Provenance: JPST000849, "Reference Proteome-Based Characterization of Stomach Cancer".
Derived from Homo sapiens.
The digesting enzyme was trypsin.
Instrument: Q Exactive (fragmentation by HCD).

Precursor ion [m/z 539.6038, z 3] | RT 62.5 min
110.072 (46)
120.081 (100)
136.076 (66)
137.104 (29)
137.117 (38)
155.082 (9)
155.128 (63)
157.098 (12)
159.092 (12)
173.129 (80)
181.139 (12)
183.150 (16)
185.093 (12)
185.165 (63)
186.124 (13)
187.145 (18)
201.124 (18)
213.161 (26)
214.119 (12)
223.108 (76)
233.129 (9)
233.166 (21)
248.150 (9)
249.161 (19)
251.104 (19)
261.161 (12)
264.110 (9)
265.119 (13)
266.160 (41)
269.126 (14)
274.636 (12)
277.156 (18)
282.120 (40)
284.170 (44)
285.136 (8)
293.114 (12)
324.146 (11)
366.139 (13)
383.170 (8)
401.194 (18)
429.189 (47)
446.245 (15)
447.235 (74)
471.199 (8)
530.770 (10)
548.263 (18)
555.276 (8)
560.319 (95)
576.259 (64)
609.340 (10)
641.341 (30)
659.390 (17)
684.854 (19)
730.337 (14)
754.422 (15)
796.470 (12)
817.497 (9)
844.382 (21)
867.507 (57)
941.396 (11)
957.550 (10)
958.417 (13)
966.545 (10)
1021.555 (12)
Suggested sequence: GSHFFPGNNVIYEK[+8.0142]
Match confidence: firm
Mods: a heavy SILAC label on K14 | Mass error: +1.3 ppm | Explained intensity: 64% | Backbone bonds with an ion: 10 of 13 | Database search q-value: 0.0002 | Organism: Homo sapiens | Neutral mass: 1615.790 Da
Annotation:
110.072 (46) <H immonium>
120.081 (100) <F immonium>
136.076 (66) <Y immonium>
137.104 (29) <?>
137.117 (38) <y1-H2O>
155.082 (9) <PG internal>
155.128 (63) <y1>
157.098 (12) <?>
159.092 (12) <?>
173.129 (80) <?>
181.139 (12) <?>
183.150 (16) <?>
185.093 (12) <?>
185.165 (63) <VI-CO internal>
186.124 (13) <NV-CO internal>
187.145 (18) <?>
201.124 (18) <?>
213.161 (26) <VI internal>
214.119 (12) <NV internal>
223.108 (76) <?>
233.129 (9) <?>
233.166 (21) <?>
248.150 (9) <?>
249.161 (19) <IY-CO internal>
251.104 (19) <?>
261.161 (12) <?>
264.110 (9) <b3-H2O>
265.119 (13) <YE-CO internal>
266.160 (41) <y2-H2O>
269.126 (14) <PGN internal>
274.636 (12) <?>
277.156 (18) <IY internal>
282.120 (40) <b3>
284.170 (44) <y2>
285.136 (8) <HF internal>
293.114 (12) <YE internal>
324.146 (11) <?>
366.139 (13) <?>
383.170 (8) <PGNN internal>
401.194 (18) <a4>
429.189 (47) <b4>
446.245 (15) <?>
447.235 (74) <y3>
471.199 (8) <b9-NH3++>
530.770 (10) <?>
548.263 (18) <a5>
555.276 (8) <?>
560.319 (95) <y4>
576.259 (64) <b5>
609.340 (10) <?>
641.341 (30) <?>
659.390 (17) <y5>
684.854 (19) <?>
730.337 (14) <b7>
754.422 (15) <?>
796.470 (12) <?>
817.497 (9) <?>
844.382 (21) <b8>
867.507 (57) <?>
941.396 (11) <b9-NH3>
957.550 (10) <?>
958.417 (13) <b9>
966.545 (10) <?>
1021.555 (12) <?>